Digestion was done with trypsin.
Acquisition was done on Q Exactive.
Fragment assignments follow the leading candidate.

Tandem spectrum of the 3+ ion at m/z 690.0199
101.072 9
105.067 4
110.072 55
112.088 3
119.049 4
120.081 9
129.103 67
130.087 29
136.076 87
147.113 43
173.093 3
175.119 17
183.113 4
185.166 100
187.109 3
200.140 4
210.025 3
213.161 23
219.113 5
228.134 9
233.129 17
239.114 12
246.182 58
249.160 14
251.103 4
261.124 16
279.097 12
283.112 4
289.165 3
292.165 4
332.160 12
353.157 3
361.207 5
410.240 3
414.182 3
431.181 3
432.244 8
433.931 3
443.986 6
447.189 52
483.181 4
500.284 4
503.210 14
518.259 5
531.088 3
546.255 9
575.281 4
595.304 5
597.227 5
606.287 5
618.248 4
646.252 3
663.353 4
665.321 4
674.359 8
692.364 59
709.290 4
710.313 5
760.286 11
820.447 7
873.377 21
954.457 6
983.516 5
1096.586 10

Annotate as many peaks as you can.
147.113 y1 +K; 246.182 y2 +V; 361.207 y3 +D; 432.244 y4 +A; 595.304 y5 +Y; 692.364 y6 +P; 820.447 y7 +K; 983.516 y8 +Y; 1096.586 y9 +L; 674.359 y11 2+ +HN; 213.161 b2 +VL; 129.103 y1-H2O; 130.087 y1-NH3; 185.166 a2; 200.140 internal NL-CO; 228.134 internal NL; 233.129 internal PY-CO; 239.114 internal TH; 251.103 internal YD-CO; 261.124 internal PY; 279.097 internal YD; 292.165 internal YK; 332.160 internal PYA; 353.157 internal THN; 447.189 internal PYAD; 483.181 internal DETH; 546.255 internal PYADV; 110.072 H immonium; 136.076 Y immonium

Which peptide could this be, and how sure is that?
- VLYDETHNLYKPYADVK 0.99

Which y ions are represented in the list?
y1, y2, y3, y4, y5, y6, y7, y8, y9 and y11.

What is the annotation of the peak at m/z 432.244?
The m/z 432.244 peak is y4, meaning the last 4 residues (ADVK), charge 1+.

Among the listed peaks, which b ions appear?
b2.

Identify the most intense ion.
m/z 185.166 = a2; the first 2 residues (VL), charge 1+, minus CO.